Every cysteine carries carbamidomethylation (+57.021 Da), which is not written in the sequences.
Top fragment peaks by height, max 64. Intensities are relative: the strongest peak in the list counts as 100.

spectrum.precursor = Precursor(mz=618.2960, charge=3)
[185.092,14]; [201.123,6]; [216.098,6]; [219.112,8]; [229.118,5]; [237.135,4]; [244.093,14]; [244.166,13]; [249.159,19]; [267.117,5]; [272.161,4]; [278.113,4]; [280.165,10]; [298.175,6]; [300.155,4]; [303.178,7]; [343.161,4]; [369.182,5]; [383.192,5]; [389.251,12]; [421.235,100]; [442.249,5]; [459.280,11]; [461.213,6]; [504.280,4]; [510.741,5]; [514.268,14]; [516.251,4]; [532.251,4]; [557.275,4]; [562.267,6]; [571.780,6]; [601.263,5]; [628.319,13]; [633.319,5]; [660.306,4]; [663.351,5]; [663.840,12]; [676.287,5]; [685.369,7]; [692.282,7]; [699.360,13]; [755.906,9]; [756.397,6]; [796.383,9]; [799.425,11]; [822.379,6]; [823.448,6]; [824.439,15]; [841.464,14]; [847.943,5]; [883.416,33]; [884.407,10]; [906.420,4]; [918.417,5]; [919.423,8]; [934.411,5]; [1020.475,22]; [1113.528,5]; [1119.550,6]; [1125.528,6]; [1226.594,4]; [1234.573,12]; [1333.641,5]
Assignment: LYNEVDVHSYEDTLR 99%
Modified residues: none
Molecular formula: C81H121N21O29
Theoretical neutral mass: 1851.8639 Da
Precursor mass error: +1.2 ppm
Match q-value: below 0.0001
Protein's organism: Leishmania mexicana
Precursor neutral mass: 1851.866 Da
Interpreted peaks:
389.25: y3+
504.28: y4+
633.32: y5+
796.38: y6+
883.42: y7+
1020.48: y8+
510.74: y8++
1119.55: y9+
1234.57: y10+
1333.64: y11+
249.16: a2+
343.16: internal-NEV

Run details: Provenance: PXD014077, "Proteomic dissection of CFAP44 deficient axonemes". Source organism: Leishmania mexicana MHOM/GT/2001/U1103. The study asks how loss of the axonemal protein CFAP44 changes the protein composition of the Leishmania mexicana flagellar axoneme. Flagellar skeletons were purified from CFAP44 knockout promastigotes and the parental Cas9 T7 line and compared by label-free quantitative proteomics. Conditions of this sample: strain: MHOM/GT/2001/U1103 Cas9 T7; material: flagellar skeletons (axonemes) of promastigotes; genotype: parental (Cas9 T7); extract: detergent- and salt-insoluble flagellar skeleton fraction. Enzymatic digestion was performed using trypsin. MS/MS on Q Exactive, fragmentation by HCD.